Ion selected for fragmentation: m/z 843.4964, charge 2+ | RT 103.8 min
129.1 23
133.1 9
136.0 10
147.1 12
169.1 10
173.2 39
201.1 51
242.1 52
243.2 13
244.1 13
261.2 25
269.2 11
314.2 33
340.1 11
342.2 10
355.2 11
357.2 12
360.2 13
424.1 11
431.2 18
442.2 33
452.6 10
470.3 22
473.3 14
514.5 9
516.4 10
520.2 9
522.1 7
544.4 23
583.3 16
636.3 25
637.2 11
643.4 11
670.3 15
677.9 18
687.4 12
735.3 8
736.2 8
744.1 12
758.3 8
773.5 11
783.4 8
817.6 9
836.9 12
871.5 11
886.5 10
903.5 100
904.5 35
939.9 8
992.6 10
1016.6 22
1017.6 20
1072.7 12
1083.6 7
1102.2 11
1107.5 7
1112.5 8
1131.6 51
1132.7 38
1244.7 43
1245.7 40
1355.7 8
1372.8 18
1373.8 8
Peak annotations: 147.1: y1 +K, 261.2: y2 +N, 360.2: y3 +V, 473.3: y4 +L, 636.3: y5 +Y, 903.5: y8 +PAV, 1016.6: y9 +L, 1131.6: y10 +D, 1244.7: y11 +L, 1372.8: y12 +Q, 201.1: b2 +SL, 314.2: b3 +L, 442.2: b4 +Q, 670.3: b6 +LD, 783.4: b7 +L, 129.1: y1-H2O, 244.1: y2-NH3, 342.2: y3-H2O, 886.5: y8-NH3, 1355.7: y12-NH3, 173.2: a2, 136.0: immonium Y, 637.2: y5+i, 904.5: y8+i, 1132.7: y10+i, 1245.7: y11+i, 1373.8: y12+i
Proposed peptide: SLLQLDLPAVYLVNK
Certainty: 0.99
Also possible: none
Chemical formula: C79H132N18O22; Calculated mass: 1684.9764 Da; Mass error: +1.1 ppm; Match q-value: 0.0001; Precursor neutral mass: 1684.978 Da; Order taken from the database: S1-L2, P8-V10

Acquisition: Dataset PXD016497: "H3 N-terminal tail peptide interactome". Source organism: Xenopus laevis. Sample conditions: material: egg extract; extract: biotinylated H3.3 N-terminal tail peptide pull-down, streptavidin beads. enzyme=trypsin. These are HCD spectra acquired on Orbitrap Fusion. Fragment m/z values are accurate only to about 0.5.